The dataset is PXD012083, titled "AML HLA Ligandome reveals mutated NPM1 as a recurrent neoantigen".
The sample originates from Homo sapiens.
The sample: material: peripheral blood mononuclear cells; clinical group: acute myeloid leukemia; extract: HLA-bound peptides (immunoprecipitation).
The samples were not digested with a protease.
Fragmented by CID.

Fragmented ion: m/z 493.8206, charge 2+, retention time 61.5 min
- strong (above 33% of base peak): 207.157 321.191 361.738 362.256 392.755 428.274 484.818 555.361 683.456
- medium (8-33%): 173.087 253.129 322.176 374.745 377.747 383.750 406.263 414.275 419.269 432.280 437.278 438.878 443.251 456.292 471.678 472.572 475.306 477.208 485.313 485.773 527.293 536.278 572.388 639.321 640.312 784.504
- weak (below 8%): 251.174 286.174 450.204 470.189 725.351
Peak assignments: 432.280 is y4; 456.292 is b4; 555.361 is b5; 683.456 is b6; 784.504 is b7; 392.755 is b7^2; 428.274 is b8^2; 286.174 is y3-H2O; 414.275 is y4-H2O; 383.750 is b7-H2O^2; 419.269 is b8-H2O^2; 484.818 is precursor-H2O^2; 485.313 is precursor-NH3^2
Putative IDs:
1) SRLVVKTAL [0.98]
Calculated mass: 985.6284 Da; Precursor mass error: -1.8 ppm; Protein: FH1/FH2 domain-containing protein 1 (FHOD1, Q9Y613); Position in protein: 215-223; Protein's organism: Homo sapiens; Measured neutral mass: 985.627 Da